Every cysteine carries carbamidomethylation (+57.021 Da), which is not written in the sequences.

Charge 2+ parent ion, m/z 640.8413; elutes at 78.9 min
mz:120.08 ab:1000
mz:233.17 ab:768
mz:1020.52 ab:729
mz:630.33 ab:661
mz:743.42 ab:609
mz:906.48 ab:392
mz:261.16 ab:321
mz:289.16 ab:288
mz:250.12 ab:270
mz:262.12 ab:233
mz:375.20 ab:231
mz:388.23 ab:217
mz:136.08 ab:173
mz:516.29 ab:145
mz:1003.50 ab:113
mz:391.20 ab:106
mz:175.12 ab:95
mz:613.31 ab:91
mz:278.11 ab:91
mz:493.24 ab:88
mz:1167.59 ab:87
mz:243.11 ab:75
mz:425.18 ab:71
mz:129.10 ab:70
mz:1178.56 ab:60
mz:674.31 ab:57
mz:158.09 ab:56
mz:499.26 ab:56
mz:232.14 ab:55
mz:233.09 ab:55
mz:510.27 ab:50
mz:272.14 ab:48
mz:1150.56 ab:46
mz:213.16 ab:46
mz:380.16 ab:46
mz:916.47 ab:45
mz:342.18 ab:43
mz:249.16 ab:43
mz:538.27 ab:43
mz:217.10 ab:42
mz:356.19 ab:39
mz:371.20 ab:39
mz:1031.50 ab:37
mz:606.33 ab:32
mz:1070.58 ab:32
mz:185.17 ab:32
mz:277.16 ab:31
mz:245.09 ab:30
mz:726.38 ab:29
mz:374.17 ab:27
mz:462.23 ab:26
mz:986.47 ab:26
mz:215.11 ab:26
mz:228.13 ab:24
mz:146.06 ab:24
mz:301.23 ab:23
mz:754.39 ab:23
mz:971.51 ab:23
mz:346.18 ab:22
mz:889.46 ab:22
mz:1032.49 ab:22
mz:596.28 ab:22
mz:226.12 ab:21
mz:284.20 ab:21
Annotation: imm F (120.08), imm Y (136.08), y1-NH3 (158.09), y1 (175.12), y2-NH3 (215.11), int. LN (228.13), y2 (232.14), a2 (233.17), int. NQ (243.11), int. YL-CO (249.16), int. NY-CO (250.12), b2 (261.16), int. FN (262.12), y3-NH3 (272.14), int. YL (277.16), int. NY (278.11), y3 (289.16), int. NQV (342.18), int. LNQ (356.19), y4-NH3 (371.20), b3 (375.20), y4 (388.23), int. NYL (391.20), int. FNY (425.18), y5-NH3 (499.26), a4 (510.27), y5 (516.29), b4 (538.27), y6-NH3 (613.31), y6 (630.33), y7 (743.42), y8-NH3 (889.46), y8 (906.48), y9-NH3 (1003.50), y9 (1020.52), y10-NH3 (1150.56), y10 (1167.59)
Top candidate: LFNYLNQVGGR, probability 99%
Mods: none
Elemental formula: C58H89N17O16
Monoisotopic mass: 1279.6673 Da
Precursor error: +0.6 ppm
Intensity explained: 88%
Backbone bonds with an ion: 10 of 10
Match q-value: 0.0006
Order taken from the database: none

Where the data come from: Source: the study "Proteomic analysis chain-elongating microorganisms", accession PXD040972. The sample: organism: Clostridium kluyveri-dominated enrichment culture; material: cell pellet; medium: mineral medium. Digestion protease: trypsin. MS instrument: Q Exactive | fragmentation: HCD.